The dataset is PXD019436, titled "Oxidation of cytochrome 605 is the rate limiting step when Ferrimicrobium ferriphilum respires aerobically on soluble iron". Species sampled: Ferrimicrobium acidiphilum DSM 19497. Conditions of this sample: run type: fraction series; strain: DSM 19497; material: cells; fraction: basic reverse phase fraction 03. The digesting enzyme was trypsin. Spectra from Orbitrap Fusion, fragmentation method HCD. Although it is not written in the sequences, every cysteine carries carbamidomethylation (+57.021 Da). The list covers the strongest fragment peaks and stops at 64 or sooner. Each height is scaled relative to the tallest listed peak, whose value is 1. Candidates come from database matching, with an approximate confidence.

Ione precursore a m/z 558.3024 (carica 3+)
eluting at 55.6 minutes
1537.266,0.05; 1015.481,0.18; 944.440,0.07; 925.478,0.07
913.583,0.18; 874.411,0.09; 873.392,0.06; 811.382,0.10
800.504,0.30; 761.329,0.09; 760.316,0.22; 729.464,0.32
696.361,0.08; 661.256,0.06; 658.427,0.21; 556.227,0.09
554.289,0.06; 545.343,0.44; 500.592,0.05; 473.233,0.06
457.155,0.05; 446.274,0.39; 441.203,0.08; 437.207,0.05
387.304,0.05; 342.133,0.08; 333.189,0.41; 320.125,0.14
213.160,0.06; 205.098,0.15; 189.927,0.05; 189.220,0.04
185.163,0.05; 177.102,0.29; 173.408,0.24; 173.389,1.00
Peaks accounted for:
- y(3) +GTR, 333.189
- y(4) +L, 446.274
- y(5) +V, 545.343
- y(6) +I, 658.427
- y(7) +A, 729.464
- y(8) +A, 800.504
- y(9) +I, 913.583
- b(2) +GF, 205.098
- b(3) +D, 320.125
- b(7), 760.316
- b(9) +IA, 944.440
- b(10) +A, 1015.481
- a(2), 177.102
- internal VI, 213.160
- internal PDE, 342.133
- internal PDEV, 441.203
- internal DPDE, 457.155
Suggested sequence: GFDPDEVIAAIVLGTR (very high, 99%)
Modified residues: none; Formula: C75H121N19O24; Intensity explained: 61%; Backbone bonds with an ion: 9 of 15; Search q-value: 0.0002; Source protein: Glutamine-dependent NAD(+) synthetase (nadE, A0A0D8FV23); Taxon: Ferrimicrobium acidiphilum; Observed mass: 1671.885 Da